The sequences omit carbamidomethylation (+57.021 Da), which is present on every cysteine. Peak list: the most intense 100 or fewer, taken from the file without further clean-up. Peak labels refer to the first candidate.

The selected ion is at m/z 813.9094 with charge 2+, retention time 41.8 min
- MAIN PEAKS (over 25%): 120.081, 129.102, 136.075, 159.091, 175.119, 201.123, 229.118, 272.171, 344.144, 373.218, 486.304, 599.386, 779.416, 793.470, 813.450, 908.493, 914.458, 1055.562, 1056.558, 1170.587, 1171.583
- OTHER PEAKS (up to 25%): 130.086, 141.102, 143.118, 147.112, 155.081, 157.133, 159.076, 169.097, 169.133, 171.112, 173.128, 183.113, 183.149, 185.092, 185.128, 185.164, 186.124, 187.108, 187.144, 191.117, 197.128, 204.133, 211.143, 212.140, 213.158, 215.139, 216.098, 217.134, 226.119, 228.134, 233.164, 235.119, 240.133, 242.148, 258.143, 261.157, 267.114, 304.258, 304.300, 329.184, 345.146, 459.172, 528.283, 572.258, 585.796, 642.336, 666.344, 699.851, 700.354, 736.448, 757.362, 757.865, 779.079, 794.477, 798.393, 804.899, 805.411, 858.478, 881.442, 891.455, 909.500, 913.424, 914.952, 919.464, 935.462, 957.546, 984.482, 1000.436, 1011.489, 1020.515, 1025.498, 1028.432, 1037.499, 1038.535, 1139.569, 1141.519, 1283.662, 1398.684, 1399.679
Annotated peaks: y1 = 175.12 | y2 = 272.17 | y3 = 373.22 | y4 = 486.30 | y5 = 599.39 | y6 = 736.45 | y7 = 793.47 | y8 = 908.49 | y9 = 1055.56 | y9 2+ = 528.28 | y10 = 1170.59 | y10 2+ = 585.80 | y11 = 1283.66 | y11 2+ = 642.34 | y12 = 1398.68 | y12 2+ = 699.85 | y13 2+ = 757.36 | b2 = 229.12 | b3 = 344.14 | b5 = 572.26 | b9 = 1028.43 | b10 = 1141.52 | y8-NH3 = 891.46 | y9-NH3 = 1038.54 | a2 = 201.12 | a9 = 1000.44 | precursor-H2O 2+ = 804.90 | internal LT-CO = 187.14 | internal LT-H2O = 197.13 | internal LT = 215.14 | internal DDLD = 459.17 | Imm-F = 120.08 | b3 isotope = 345.15 | y12 2+ isotope = 700.35 | y13 2+ isotope = 757.87 | y7 isotope = 794.48 | y8 isotope = 909.50 | y9 isotope = 1056.56 | y10 isotope = 1171.58 | y12 isotope = 1399.68
Candidate sequences:
* IDDLDFDGHLLTPR (99%)
Mods: none | Molecular formula: C72H111N19O24 | Precursor mass error: -0.4 ppm | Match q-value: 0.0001 | Measured neutral mass: 1625.804 Da | Order not fixed by the main ion series: none

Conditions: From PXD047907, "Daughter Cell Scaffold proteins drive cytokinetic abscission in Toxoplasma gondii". This one is from Toxoplasma gondii GT1. Sample details: material: tachyzoites. The proteins had been digested by trypsin. The experiment used Q Exactive as its mass spectrometer.